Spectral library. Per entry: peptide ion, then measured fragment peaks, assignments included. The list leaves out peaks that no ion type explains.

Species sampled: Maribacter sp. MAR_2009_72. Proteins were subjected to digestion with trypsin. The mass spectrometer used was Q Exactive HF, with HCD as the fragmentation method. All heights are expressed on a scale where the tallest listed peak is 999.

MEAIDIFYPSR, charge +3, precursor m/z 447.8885
104.05	75	Imm-M
120.08	999	Imm-F
136.08	703	Imm-Y
157.13	55	AI-CO internal
175.12	212	y1
180.11	75	y3²⁺
185.13	47	AI internal
201.12	39	ID-CO internal
229.12	44	ID internal
233.10	49	a2
261.09	136	b2
262.15	47	y2
300.15	61	AID internal
332.13	147	b3
341.19	43	y3-H2O
342.18	66	y3-NH3
359.20	625	y3
429.20	35	EAID internal
522.27	327	y4
560.24	143	b5
669.34	105	y5
Match confidence: 0.99

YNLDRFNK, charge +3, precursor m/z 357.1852
84.08	229	Imm-K-NH3
86.10	999	Imm-L/I
87.06	41	Imm-N
88.04	51	Imm-D
120.08	209	Imm-F
129.10	299	y1-H2O
130.09	97	y1-NH3
136.08	721	Imm-Y
147.11	149	y1
244.13	41	y2-NH3
261.16	75	y2
396.72	85	y6²⁺
445.23	84	y7-NH3²⁺
453.74	96	y7²⁺
679.35	65	y5
Match confidence: 0.99

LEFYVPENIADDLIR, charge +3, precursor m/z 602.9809
136.08	170	Imm-Y
175.12	223	y1
199.11	86	PE-CO internal
200.14	81	NI-CO internal
215.14	292	a2
227.10	160	PE internal
228.13	62	NI internal
243.13	289	b2
283.14	138	FY-CO internal
311.14	156	FY internal
341.15	363	PEN internal
390.20	188	b3
401.29	224	y3
410.21	61	FYV internal
454.23	89	PENI internal
516.31	271	y4
525.27	89	a4
539.25	73	EFYV internal
553.26	118	b4
578.30	102	y10²⁺
624.34	77	a5
631.34	465	y5
652.34	122	b5
702.38	999	y6
815.46	143	y7
929.50	205	y8
992.48	62	b8
1058.55	86	y9
1155.60	147	y10
Match confidence: 0.99